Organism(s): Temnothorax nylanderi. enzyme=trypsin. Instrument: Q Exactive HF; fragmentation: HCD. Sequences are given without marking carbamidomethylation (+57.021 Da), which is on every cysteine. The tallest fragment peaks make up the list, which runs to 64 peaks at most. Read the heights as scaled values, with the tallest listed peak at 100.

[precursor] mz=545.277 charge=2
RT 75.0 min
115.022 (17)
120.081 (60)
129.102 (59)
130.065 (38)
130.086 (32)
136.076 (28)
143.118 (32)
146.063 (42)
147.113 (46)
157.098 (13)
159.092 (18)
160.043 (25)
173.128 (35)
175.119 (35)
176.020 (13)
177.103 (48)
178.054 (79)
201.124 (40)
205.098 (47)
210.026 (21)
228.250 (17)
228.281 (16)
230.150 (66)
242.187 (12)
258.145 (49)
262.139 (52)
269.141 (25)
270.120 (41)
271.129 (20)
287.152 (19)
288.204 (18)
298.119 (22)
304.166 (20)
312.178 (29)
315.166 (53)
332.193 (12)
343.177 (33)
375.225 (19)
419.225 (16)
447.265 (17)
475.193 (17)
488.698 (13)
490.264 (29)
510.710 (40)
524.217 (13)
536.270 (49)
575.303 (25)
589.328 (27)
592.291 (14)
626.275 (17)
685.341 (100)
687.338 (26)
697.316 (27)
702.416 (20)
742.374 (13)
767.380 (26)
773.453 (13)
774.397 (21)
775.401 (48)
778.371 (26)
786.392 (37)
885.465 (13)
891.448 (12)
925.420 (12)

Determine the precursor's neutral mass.
Neutral mass = 2 × (m/z − 1.00728) = 1088.539 Da.

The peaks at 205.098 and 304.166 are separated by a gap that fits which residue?
Delta = 99.068; match: valine (V) (residue mass 99.068).

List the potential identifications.
1. GFVTPFEHR (confidence 98%)

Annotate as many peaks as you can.
120.081,Imm-F
175.119,y1
177.103,a2
205.098,b2
304.166,b3
312.178,y2
343.177,y5^2
536.270,precursor-18^2
685.341,y5
778.371,b7
786.392,y6
885.465,y7